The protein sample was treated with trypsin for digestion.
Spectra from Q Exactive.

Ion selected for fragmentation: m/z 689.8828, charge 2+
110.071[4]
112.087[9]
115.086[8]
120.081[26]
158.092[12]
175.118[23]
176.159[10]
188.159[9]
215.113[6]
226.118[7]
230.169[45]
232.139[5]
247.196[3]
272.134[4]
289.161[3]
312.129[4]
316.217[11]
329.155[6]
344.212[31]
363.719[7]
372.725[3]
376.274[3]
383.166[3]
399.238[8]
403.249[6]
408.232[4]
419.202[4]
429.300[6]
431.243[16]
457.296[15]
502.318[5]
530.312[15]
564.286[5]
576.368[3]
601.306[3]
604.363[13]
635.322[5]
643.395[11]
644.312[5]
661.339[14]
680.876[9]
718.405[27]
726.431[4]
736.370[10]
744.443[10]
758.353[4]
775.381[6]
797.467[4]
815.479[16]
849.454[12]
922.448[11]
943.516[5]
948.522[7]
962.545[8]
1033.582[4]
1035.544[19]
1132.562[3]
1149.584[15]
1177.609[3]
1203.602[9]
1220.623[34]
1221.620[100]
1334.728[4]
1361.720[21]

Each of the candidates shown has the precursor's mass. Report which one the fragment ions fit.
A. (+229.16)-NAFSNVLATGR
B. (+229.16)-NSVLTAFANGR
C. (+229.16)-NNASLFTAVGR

Selected: B, (+229.16)-NSVLTAFANGR.

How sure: almost certain
Assignments:
- 175.12: y1
- 232.14: y2
- 564.29: y5
- 635.32: y6
- 736.37: y7
- 849.45: y8
- 948.52: y9
- 1035.54: y10
- 344.21: b1
- 431.24: b2
- 530.31: b3
- 643.40: b4
- 744.44: b5
- 815.48: b6
- 962.55: b7
- 1033.58: b8
- 158.09: y1-17
- 215.11: y2-17
- 329.16: y3-17
- 726.43: b5-18
- 797.47: b6-18
- 316.22: a1
- 403.25: a2
- 502.32: a3
- 680.88: precursor-18^2
- 112.09: immonium R-17
- 120.08: immonium F
- 230.17: cleaved tag